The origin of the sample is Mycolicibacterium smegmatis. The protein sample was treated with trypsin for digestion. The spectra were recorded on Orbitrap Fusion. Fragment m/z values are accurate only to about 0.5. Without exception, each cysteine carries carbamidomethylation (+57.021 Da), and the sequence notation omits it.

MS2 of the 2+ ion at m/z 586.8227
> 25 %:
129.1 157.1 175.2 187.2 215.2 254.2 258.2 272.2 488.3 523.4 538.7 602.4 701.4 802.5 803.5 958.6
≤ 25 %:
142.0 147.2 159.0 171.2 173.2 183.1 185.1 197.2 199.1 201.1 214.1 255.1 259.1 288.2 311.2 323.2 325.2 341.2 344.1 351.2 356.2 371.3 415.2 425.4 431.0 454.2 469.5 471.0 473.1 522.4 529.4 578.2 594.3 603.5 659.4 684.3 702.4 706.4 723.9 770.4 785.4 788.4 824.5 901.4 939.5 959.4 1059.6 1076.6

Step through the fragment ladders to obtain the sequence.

With m/z 586.8227 and charge 2+, the precursor has a neutral mass of 1171.631 Da.

Here is the y series, read from the C-terminus and starting from water plus a proton (19.018):
y1 175.2: +156.2 = R
y? 488.3: +313.1 = an unresolved gap
y? 602.4: +114.1 = N
y? 701.4: +99.0 = V
y? 802.5: +101.1 = T
y? 958.6: +156.1 = a gap that fits R, or G + V (order open)
y? 1059.6: +101.0 = T
Final y -> MH+: 113.0 = L/I

With a proton (1.007) as the starting point, the b ladder from the N-terminus reads:
b2 215.2: +214.2 = a gap that fits D + V, or L/I + T (order open)
b3 272.2: +57.0 = G
b4 371.3: +99.1 = V

Together the steps give LTGVTVN{313.1}R, with each open stretch written as its mass. L is written for L/I.

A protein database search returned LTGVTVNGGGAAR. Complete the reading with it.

- GGGAA: calculated 313.139, observed 313.1
Calculated mass 1171.631 Da; observed 1171.631 Da.

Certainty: confident
Explained peaks:
y1-H2O 157.1
y1 175.2
a2 187.2
b2-H2O 197.2
b2 215.2
b3-H2O 254.2
b3 272.2
y8^2 351.2
y4-H2O 356.2
b4 371.3
y6 488.3
y7 602.4
y7+i 603.5
y8 701.4
y8+i 702.4
y9-NH3 785.4
y9 802.5
y9+i 803.5
y11 958.6
y11+i 959.4
y12 1059.6